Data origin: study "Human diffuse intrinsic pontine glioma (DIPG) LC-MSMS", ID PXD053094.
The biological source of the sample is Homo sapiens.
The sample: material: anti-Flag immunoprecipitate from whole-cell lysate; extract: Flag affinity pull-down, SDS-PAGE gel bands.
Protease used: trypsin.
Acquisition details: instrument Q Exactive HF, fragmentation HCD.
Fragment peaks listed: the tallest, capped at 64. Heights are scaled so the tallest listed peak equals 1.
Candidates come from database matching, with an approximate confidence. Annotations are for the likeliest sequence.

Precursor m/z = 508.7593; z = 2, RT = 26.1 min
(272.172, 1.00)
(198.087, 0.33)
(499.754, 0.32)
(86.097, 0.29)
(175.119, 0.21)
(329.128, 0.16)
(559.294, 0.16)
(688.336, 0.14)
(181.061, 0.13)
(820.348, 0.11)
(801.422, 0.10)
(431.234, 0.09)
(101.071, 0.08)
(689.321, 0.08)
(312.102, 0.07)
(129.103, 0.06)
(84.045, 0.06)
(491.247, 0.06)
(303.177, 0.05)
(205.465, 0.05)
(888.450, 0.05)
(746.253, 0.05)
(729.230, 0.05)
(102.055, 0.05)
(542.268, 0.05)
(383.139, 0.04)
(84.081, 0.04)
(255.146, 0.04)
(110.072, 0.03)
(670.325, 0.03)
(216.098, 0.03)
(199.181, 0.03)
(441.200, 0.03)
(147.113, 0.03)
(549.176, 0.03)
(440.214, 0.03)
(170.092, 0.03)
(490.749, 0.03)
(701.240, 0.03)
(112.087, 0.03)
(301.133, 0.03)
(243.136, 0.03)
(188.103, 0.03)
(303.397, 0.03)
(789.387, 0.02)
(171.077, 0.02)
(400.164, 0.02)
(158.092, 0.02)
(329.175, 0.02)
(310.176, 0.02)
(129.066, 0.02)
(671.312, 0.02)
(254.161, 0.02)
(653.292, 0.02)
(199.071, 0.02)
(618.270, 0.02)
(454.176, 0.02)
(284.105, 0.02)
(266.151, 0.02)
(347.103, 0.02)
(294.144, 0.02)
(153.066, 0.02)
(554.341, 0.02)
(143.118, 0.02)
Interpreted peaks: y(1)+ (175.12); y(2)+ (303.18); y(3)+ (431.23); y(4)+ (559.29); y(5)+ (688.34); y(6)+ (801.42); y(7)+ (888.45); b(2)+ (216.10); y(1)-NH3+ (158.09); y(4)-NH3+ (542.27); y(5)-H2O+ (670.33); y(5)-NH3+ (671.31); b(2)-H2O+ (198.09); b(2)-NH3+ (199.07); b(4)-H2O+ (440.21); b(4)-NH3+ (441.20); a(1)+ (101.07); a(2)+ (188.10); precursor-H2O++ (499.75); internal LE (243.14); imm E-H2O (84.05); imm L/I (86.10); imm E (102.06); imm R-NH3 (112.09)
Top candidate: QSLEQQQR (0.99)
Mods: none; Theoretical neutral mass: 1015.5047 Da; Precursor mass error: -0.6 ppm; Bonds covered: 7 of 7; Protein: Zinc finger protein 609 (ZNF609, O15014); Location: 1012-1019; Taxon: Homo sapiens; Precursor neutral mass: 1015.504 Da